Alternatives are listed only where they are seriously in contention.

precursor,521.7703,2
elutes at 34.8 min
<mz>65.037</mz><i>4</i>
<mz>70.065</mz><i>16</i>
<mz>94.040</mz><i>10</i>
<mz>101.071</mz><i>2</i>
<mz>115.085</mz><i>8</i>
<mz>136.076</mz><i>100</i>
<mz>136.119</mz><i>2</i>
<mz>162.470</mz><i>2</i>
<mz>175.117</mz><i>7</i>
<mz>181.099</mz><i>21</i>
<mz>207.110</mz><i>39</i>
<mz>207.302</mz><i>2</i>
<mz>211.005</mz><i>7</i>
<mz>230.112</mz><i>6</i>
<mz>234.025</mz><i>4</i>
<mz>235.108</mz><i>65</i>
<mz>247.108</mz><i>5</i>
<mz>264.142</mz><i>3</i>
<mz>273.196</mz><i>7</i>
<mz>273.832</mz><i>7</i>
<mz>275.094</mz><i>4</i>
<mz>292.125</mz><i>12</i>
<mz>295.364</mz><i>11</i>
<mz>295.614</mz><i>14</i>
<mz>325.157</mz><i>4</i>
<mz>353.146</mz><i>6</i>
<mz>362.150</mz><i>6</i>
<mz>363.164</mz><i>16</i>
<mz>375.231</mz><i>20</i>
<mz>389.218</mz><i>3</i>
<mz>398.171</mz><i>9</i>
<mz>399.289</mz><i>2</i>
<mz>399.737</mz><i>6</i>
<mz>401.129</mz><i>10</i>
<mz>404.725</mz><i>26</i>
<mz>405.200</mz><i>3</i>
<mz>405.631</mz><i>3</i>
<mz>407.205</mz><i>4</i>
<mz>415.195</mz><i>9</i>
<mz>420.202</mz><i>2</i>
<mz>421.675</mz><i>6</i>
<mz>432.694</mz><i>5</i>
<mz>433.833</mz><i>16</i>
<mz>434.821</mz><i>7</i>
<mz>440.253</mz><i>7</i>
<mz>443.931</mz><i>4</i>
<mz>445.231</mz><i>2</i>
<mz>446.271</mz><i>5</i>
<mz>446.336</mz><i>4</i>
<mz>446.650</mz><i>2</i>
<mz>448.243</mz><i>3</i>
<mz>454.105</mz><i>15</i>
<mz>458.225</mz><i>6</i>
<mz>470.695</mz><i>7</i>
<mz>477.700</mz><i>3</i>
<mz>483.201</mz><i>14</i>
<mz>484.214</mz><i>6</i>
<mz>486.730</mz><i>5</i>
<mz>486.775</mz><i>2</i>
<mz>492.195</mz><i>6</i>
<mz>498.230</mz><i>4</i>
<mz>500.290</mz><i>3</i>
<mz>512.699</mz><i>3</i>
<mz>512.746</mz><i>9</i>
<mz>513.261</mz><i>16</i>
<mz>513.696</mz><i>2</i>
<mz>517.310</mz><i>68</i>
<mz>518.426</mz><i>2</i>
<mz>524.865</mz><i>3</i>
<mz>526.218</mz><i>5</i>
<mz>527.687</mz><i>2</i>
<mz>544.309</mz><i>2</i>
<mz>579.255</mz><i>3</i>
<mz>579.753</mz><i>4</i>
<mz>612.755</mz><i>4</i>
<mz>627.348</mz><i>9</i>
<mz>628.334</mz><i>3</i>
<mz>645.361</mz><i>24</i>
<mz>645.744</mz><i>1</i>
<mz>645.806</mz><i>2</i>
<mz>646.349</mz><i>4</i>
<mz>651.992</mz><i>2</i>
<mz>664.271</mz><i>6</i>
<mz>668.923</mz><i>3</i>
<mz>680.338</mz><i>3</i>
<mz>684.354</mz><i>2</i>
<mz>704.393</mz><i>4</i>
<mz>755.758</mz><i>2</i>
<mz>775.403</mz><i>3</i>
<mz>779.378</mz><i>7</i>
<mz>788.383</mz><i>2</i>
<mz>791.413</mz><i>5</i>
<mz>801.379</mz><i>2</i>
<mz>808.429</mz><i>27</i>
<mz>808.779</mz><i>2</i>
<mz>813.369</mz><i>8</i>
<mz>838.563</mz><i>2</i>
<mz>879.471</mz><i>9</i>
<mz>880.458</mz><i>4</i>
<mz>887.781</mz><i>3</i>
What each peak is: y(1) at 175.117 | y(3) at 375.231 | y(4) at 446.271 | y(5) at 517.310 | y(6) at 645.361 | y(7) at 808.429 | y(7)^2 at 404.725 | y(8) at 879.471 | b(2) at 235.108 | b(3) at 398.171 | y(5)-NH3 at 500.290 | y(6)-H2O at 627.348 | y(6)-NH3 at 628.334 | y(7)-NH3 at 791.413 | b(5)-H2O at 579.255 | a(2) at 207.110 | p-NH3^2 at 513.261 | internal AAS at 230.112 | internal AYQ at 363.164 | immonium Q at 101.071 | immonium Y at 136.076
Peptide candidates:
1. YAYQAASLR	99%
PTMs: none
Error: +1.6 ppm
Matched intensity: 53%
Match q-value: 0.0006
Protein: Probable thymidylate kinase (tmk, I3R6U2)

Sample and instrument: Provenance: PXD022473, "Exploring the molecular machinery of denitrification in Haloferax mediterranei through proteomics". The sample derives from Haloferax mediterranei ATCC 33500. Recorded for this sample: strain: R-4 (ATCC 33500); material: membrane fraction (detergent micelles); genotype: wild type; treatment: anaerobic with 50 mM nitrate (denitrifying); time: 6 days anaerobic incubation; medium: 20% salt water with 0.5% yeast extract; extract: Triton X-100 solubilised membrane proteins; method: reversed-phase peptide LC, positive ESI QTOF, Auto MS/MS. Cleavage enzyme: trypsin. Fragmentation type: CID.